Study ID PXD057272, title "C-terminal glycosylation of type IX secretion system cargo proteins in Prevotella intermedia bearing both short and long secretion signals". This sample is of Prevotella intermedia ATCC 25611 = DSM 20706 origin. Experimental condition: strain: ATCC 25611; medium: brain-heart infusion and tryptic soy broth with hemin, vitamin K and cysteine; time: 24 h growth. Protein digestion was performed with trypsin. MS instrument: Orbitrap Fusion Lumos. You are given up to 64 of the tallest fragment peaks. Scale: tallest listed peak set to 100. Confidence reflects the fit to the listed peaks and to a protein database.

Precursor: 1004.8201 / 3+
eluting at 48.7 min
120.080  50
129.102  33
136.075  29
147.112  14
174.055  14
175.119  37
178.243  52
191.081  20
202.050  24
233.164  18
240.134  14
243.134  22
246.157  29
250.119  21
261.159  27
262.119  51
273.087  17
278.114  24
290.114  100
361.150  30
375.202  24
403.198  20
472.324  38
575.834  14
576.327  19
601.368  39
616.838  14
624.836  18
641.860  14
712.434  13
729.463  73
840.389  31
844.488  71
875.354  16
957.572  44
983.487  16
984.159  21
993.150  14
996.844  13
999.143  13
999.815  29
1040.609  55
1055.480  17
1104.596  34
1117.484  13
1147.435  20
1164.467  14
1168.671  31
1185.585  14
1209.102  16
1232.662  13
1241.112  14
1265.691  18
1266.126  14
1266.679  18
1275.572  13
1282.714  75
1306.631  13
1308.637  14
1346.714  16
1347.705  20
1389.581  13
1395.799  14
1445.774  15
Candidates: {"W(+31.99)ALENC(+57.02)KDDLEFLNQM(+15.99)IDKELIAR": 0.90}
Mass error: +0.5 ppm; Intensity explained: 58%; From protein: Asparagine--tRNA ligase (asnS, A0A2M8TUD0)
Fragment assignments:
175.119	y1
246.157	y2
472.324	y4
601.368	y5
729.463	y6
844.488	y7
957.572	y8
1232.662	y10
616.838	y10++
1346.714	y11
1241.112	y20++
290.114	b2
403.198	b3
1164.467	b9
712.434	y6-NH3
1040.609	y9-CH4SO
1168.671	y10-CH4SO
1282.714	y11-CH4SO
1395.799	y12-CH4SO
1147.435	b9-NH3
191.081	a1
262.119	a2
375.202	a3
983.487	precursor-CH4SO+++
999.143	precursor-NH3+++
233.164	int FL-CO
243.134	int LE
261.159	int FL
120.080	immonium F